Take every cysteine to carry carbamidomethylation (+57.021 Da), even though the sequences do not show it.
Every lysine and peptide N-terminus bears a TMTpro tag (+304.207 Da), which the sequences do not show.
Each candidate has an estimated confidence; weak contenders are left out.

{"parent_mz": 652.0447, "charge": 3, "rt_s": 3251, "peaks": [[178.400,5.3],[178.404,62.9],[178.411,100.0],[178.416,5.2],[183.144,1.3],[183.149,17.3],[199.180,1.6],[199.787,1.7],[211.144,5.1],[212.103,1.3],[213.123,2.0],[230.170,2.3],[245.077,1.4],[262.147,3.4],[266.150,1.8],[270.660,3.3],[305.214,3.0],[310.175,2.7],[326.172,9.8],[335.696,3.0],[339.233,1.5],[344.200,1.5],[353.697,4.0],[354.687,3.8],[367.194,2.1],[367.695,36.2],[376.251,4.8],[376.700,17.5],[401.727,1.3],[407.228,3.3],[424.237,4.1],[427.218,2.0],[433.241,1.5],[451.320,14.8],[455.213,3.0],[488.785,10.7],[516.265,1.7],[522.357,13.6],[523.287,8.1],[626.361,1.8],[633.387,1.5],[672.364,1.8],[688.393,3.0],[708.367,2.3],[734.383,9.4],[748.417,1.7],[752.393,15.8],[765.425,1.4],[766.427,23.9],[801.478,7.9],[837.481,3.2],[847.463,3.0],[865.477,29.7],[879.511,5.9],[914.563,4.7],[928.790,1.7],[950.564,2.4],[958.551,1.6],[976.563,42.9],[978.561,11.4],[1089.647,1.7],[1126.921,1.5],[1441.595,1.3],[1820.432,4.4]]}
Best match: AM[+15.9949]QTLIPIDEAK
ID confidence: 0.99
Elemental formula: C74[13C]14H150N16[15N]4O26S; Mass error: +1.1 ppm; Matched intensity: 43%; Bond coverage: 9 of 11; Species: Homo sapiens; Neutral mass: 1953.112 Da; Specificity: one end was not made by the enzyme
Explained peaks: 976.563 (y6), 865.477 (b5), 766.427 (y4), 752.393 (b4), 451.320 (y1), 522.357 (y2), 978.561 (b6), 488.785 (y6++), 326.172 (PID internal), 734.383 (b4-H2O), 523.287 (b2), 801.478 (b5-CH4SO), 879.511 (y5), 376.251 (b1), 914.563 (b6-CH4SO), 837.481 (a5), 847.463 (b5-H2O), 688.393 (b4-CH4SO), 305.214 (tag ion), 455.213 (PIDE internal), 950.564 (a6), 748.417 (y4-H2O), 1089.647 (y7), 958.551 (y6-H2O), 633.387 (y3-H2O)

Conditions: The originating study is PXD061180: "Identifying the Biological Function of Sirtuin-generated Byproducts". This one is from Homo sapiens. Protein digestion was performed with trypsin. Tandem mass spectra were obtained on Orbitrap Fusion Lumos by means of HCD fragmentation.